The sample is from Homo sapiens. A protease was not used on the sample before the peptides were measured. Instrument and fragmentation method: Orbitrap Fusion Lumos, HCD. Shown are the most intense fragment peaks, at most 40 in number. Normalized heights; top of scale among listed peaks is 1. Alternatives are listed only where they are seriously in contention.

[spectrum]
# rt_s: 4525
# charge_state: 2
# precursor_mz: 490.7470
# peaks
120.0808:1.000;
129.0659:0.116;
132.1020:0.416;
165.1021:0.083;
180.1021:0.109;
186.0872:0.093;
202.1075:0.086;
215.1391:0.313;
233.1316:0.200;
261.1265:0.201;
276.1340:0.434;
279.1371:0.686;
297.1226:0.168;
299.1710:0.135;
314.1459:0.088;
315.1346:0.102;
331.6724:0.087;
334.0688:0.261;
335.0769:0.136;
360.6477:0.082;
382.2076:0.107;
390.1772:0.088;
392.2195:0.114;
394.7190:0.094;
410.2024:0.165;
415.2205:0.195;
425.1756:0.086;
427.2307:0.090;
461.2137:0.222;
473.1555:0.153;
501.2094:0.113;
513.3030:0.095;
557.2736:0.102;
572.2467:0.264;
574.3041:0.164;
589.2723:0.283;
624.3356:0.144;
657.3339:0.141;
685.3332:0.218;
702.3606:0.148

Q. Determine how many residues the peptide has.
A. 9 residues in total.

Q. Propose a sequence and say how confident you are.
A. GAFQNALM[Oxidation]I
Probability correct: 0.99

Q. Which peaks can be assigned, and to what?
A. 120.0808: immonium F | 129.0659: b2 | 132.1020: y1 | 186.0872: int. NA | 215.1391: y2-CH4SO | 261.1265: y2-H2O | 276.1340: b3 | 279.1371: y2 | 299.1710: int. NAL | 314.1459: int. QNA | 390.1772: int. FQN | 392.2195: y3 | 427.2307: int. QNAL | 461.2137: int. AFQN | 501.2094: b5-NH3 | 513.3030: y5-CH4SO | 572.2467: b6-NH3 | 589.2723: b6 | 685.3332: b7-NH3 | 702.3606: b7

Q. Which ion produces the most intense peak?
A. The ion at m/z 120.0808 is immonium F, corresponding to the immonium ion of phenylalanine.

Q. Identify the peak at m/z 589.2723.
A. The signal at m/z 589.2723 corresponds to b6, namely the first 6 residues (GAFQNA), charge 1+.

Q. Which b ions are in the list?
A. b2, b3, b6 and b7.

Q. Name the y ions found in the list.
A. y1, y2 and y3.